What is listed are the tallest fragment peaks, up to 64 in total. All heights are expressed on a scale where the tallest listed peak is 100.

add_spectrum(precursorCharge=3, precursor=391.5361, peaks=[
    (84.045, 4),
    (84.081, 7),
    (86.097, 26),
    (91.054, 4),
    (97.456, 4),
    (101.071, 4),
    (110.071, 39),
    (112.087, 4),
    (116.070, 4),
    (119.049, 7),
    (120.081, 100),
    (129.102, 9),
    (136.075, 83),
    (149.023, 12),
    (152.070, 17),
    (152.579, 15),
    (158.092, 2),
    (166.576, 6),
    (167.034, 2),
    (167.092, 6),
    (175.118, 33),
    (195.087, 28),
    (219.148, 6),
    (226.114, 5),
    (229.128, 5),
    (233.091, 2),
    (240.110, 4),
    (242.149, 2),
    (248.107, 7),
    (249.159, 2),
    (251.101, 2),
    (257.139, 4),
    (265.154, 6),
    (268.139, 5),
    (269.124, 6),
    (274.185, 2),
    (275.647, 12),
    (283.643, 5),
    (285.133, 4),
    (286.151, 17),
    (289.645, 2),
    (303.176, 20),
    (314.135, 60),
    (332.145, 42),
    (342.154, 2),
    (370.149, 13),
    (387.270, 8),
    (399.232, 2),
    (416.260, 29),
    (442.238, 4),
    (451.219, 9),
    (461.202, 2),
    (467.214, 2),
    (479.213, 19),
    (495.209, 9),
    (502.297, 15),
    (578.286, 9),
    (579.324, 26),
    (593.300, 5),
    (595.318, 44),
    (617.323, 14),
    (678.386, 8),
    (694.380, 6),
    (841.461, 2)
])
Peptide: none found

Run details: Digestion: trypsin.